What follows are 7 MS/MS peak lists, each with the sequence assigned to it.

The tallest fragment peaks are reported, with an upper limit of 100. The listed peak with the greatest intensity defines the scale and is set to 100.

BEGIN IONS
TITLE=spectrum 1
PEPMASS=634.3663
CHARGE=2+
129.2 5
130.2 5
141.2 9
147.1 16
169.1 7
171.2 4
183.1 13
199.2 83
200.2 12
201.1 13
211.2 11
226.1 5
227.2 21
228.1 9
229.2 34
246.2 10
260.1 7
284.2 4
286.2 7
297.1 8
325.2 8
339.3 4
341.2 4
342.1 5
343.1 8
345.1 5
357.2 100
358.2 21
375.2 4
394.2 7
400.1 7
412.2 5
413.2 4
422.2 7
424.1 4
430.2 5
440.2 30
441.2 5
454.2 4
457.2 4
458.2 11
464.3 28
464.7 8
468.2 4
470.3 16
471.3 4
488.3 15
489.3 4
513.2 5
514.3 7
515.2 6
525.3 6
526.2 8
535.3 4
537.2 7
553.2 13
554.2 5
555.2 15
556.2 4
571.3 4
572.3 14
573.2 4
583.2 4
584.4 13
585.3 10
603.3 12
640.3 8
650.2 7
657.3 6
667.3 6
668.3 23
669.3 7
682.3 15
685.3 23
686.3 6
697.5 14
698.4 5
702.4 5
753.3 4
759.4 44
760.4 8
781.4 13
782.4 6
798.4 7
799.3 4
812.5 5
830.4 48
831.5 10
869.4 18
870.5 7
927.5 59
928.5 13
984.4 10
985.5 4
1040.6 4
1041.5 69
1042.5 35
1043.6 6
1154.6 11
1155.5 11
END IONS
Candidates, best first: {"ILGDGDLNIPLK": 0.99}
Modified residues: none; Monoisotopic mass: 1266.7184 Da; Matched intensity: 41%
Peak identities: {"147.1": "y1", "199.2": "a2", "227.2": "b2", "260.1": "y2", "284.2": "b3", "339.3": "y3-H2O", "357.2": "y3", "358.2": "y3 M+1", "470.3": "y4", "471.3": "y4 M+1", "553.2": "b6-H2O", "554.2": "b6-H2O M+1", "571.3": "b6", "584.4": "y5", "697.5": "y6", "698.4": "y6 M+1", "781.4": "b8-NH3", "782.4": "b8-NH3 M+1", "798.4": "b8", "799.3": "b8 M+1", "812.5": "y7", "869.4": "y8", "870.5": "y8 M+1", "984.4": "y9", "985.5": "y9 M+1", "1041.5": "y10", "1042.5": "y10 M+1", "1154.6": "y11"}

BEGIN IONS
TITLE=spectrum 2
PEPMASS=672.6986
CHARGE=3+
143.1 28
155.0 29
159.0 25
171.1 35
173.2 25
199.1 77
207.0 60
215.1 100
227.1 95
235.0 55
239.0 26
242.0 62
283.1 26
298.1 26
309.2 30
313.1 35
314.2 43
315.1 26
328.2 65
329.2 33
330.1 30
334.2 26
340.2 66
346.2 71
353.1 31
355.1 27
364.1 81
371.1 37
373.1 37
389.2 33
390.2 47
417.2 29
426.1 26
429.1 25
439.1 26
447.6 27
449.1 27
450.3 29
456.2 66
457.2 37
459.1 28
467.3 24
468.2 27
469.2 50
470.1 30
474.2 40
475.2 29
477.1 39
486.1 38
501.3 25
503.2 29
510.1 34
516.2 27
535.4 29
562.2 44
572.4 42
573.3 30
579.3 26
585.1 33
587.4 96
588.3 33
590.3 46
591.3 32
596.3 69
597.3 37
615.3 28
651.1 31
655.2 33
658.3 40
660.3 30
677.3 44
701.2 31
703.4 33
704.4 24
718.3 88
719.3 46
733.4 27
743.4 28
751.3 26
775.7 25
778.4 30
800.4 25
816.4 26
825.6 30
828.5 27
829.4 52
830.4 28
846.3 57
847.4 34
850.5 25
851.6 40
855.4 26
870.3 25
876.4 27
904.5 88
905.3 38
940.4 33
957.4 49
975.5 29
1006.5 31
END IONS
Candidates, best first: {"LLSFEIPEIQQMLQQAK": 0.99}
Modified residues: none; Monoisotopic mass: 2015.0761 Da; Matched intensity: 22%
Peak identities: {"199.1": "a2", "227.1": "b2", "314.2": "b3", "346.2": "y3", "474.2": "y4", "587.4": "y5", "588.3": "y5 M+1", "590.3": "b5", "703.4": "b6", "718.3": "y6", "719.3": "y6 M+1", "778.4": "y13++", "800.4": "b7", "828.5": "y7-H2O", "846.3": "y7", "847.4": "y7 M+1"}

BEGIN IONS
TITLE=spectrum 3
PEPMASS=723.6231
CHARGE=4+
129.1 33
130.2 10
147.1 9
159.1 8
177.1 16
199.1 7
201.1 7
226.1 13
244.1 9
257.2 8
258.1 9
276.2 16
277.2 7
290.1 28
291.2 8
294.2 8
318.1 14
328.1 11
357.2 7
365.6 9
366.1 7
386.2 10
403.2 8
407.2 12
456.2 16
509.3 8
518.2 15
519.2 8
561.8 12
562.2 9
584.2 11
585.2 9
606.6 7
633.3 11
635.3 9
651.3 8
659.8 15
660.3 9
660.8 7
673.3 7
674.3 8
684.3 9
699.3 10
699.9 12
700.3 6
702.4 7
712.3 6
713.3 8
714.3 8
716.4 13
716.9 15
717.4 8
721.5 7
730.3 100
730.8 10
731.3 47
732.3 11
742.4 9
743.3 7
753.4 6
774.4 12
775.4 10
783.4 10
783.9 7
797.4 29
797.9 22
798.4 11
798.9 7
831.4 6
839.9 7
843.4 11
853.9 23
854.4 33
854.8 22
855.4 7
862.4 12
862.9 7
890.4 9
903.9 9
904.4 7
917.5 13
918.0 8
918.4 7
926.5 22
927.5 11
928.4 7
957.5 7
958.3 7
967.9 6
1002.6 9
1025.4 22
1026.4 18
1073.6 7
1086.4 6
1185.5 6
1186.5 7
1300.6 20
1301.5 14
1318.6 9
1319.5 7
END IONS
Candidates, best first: {"FKPGYLWAAHEPPVLVENLPDDQQK": 0.99}
Modified residues: none; Monoisotopic mass: 2890.4654 Da; Matched intensity: 35%
Peak identities: {"129.1": "y1-H2O", "147.1": "y1", "159.1": "Imm-W", "257.2": "y2-H2O", "258.1": "b2-H2O or y2-NH3", "276.2": "b2", "365.6": "y6++", "386.2": "y3-NH3", "403.2": "y3", "518.2": "y4", "633.3": "y5", "699.3": "y12++ or b12++", "712.3": "y6-H2O", "713.3": "y6-NH3", "730.3": "y6", "797.4": "b14++", "843.4": "y7", "854.4": "b15++", "903.9": "b16++", "957.5": "y8", "967.9": "b17++", "1025.4": "b18++", "1086.4": "y9", "1185.5": "y10", "1300.6": "b11", "1301.5": "b11 M+1"}

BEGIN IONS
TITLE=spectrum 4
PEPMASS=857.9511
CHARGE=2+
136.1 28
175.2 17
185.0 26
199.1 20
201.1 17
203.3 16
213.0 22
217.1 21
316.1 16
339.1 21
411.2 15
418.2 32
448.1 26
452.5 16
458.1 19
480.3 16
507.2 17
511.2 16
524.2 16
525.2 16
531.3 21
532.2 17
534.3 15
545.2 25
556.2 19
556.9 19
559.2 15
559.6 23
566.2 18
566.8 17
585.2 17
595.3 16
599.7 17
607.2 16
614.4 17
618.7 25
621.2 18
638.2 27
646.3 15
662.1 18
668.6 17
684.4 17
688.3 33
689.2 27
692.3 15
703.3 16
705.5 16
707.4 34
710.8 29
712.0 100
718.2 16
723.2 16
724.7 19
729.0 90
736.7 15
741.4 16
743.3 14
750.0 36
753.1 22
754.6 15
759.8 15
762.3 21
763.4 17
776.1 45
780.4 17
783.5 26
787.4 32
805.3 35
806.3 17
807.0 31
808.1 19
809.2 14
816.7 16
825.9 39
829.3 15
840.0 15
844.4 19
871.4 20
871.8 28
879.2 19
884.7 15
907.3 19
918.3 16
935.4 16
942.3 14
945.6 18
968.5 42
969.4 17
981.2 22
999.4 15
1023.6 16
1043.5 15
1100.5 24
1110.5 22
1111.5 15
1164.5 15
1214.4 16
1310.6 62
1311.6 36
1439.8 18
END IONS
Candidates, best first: {"VIQPLTEM[+15.9949]GAQIWGR": 0.90}
Modified residues: oxidation on M8; Monoisotopic mass: 1713.8872 Da; Matched intensity: 11%
Peak identities: {"175.2": "y1", "213.0": "b2", "418.2": "y3", "531.3": "y4", "534.3": "b5-NH3", "688.3": "y12++", "787.4": "y7", "968.5": "b9-NH3", "969.4": "b9-NH3 M+1", "1164.5": "y10"}

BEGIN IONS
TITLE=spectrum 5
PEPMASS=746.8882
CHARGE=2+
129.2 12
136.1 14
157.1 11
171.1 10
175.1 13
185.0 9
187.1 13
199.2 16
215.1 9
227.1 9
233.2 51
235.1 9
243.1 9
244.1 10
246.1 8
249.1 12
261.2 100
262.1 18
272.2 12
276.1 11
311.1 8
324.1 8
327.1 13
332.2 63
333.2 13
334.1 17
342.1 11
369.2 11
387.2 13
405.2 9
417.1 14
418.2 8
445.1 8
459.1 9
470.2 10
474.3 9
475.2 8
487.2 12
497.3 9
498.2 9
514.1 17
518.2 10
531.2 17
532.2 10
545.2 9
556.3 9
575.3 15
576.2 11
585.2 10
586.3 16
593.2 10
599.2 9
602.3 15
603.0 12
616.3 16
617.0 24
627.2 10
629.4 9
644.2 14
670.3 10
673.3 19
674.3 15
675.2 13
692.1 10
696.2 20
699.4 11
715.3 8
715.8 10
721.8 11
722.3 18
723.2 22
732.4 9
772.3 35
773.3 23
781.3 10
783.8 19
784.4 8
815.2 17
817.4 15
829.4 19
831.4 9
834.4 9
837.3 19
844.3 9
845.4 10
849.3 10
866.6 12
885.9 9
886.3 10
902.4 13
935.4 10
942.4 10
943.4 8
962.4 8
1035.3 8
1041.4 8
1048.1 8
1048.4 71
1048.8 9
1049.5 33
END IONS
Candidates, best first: {"FLAIPNDFGIEEK": 0.99}
Modified residues: none; Monoisotopic mass: 1491.7609 Da; Matched intensity: 26%
Peak identities: {"233.2": "a2", "243.1": "b2-H2O", "261.2": "b2", "276.1": "y2", "332.2": "b3", "405.2": "y3", "445.1": "b4", "518.2": "y4", "575.3": "y5", "722.3": "y6", "837.3": "y7", "1048.4": "y9"}

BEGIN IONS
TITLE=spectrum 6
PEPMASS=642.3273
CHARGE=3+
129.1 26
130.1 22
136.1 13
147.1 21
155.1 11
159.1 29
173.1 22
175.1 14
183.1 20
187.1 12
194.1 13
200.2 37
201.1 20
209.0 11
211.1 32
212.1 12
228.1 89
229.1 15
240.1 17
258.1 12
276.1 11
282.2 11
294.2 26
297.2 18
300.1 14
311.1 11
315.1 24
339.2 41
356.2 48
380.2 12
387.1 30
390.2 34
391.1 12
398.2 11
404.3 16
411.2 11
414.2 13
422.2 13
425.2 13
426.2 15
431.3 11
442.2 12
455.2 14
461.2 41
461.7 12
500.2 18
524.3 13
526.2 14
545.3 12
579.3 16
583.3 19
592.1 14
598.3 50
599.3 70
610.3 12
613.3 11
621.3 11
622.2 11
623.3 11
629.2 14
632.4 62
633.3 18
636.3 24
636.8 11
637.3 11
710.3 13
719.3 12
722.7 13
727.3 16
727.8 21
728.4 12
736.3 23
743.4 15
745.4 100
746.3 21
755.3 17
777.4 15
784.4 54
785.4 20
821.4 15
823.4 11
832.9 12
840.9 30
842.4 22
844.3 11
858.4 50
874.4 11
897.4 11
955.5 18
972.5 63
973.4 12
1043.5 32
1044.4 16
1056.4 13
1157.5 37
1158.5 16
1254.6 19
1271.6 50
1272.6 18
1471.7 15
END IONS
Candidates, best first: {"KNHQLDWENQPIQFK": 0.90}
Modified residues: none; Monoisotopic mass: 1923.9591 Da; Matched intensity: 16%
Peak identities: {"129.1": "y1-H2O", "147.1": "y1", "159.1": "Imm-W", "276.1": "y2-H2O", "294.2": "y2", "380.2": "b3", "404.3": "y3-H2O", "422.2": "y3", "461.7": "b7++", "526.2": "b8++", "583.3": "b9++", "621.3": "b5", "632.4": "y5", "633.3": "y5 M+1", "719.3": "b6-NH3", "736.3": "b6", "743.4": "y6-NH3 or b12-H2O++", "874.4": "y7"}

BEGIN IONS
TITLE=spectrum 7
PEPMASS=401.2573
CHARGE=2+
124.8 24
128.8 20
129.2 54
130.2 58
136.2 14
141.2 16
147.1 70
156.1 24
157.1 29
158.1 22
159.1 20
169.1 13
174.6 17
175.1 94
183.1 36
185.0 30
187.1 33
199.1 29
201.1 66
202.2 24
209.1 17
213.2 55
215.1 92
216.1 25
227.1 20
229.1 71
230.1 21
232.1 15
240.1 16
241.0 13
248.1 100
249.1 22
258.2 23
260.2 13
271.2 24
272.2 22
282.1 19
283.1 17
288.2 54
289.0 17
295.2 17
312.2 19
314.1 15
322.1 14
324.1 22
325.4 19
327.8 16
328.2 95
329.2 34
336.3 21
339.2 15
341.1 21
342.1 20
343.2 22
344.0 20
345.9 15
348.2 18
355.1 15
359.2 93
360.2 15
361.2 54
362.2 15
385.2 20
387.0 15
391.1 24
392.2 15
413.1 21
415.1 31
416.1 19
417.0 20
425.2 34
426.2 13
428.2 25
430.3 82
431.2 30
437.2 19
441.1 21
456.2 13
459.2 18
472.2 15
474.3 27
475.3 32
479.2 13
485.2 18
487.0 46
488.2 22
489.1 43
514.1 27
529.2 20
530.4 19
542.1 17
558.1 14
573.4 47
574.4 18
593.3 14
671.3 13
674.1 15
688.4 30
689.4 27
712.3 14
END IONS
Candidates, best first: {"EVVLTIK": 0.98}
Modified residues: none; Monoisotopic mass: 800.5008 Da; Matched intensity: 18%
Peak identities: {"147.1": "y1", "201.1": "a2", "229.1": "b2", "260.2": "y2", "328.2": "b3", "343.2": "y3-H2O", "361.2": "y3", "362.2": "y3 M+1", "474.3": "y4", "573.4": "y5", "574.4": "y5 M+1"}

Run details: Species of origin: Trichodesmium erythraeum IMS101. Cleaved with trypsin. Instrument used: Orbitrap Fusion. Fragment m/z values are accurate only to about 0.5.